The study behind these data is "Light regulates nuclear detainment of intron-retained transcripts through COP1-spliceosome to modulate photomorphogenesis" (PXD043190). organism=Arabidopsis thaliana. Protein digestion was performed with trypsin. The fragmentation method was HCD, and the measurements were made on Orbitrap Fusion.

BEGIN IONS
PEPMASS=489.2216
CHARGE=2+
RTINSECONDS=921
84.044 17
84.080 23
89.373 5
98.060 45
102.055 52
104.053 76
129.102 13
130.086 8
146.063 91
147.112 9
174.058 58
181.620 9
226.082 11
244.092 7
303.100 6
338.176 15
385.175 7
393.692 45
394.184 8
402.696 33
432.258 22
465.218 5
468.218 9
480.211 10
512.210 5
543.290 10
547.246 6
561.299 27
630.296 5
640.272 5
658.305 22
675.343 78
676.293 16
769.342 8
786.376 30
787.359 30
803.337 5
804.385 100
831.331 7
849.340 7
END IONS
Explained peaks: y1 +K (147.112); y3 +RE (432.258); y4 +E (561.299); y5 +N (675.343); y5++ (338.176); y6 +E (804.385); y6++ (402.696); b1 +[Acetyl]-M (174.058); b2 +E (303.100); b6 (831.331); y1-H2O (129.102); y1-NH3 (130.086); y4-H2O (543.290); y6-H2O (786.376); y6-NH3 (787.359); y6-H2O++ (393.692); y6-NH3++ (394.184); a1 (146.063); a6 (803.337); EN-H2O internal (226.082); EN internal (244.092); immonium E-H2O (84.044); immonium K-NH3 (84.080); immonium E (102.055); immonium M (104.053)
Shortlist:
#1 [Acetyl]-MENEREK (confidence 0.98)
Formula: C38H64N12O16S | Calculated monoisotopic mass: 976.4284 Da | Intensity explained: 83% | Bond coverage: 5 of 6 | Neutral mass: 976.429 Da | Residues whose order the peaks leave open: R5-E6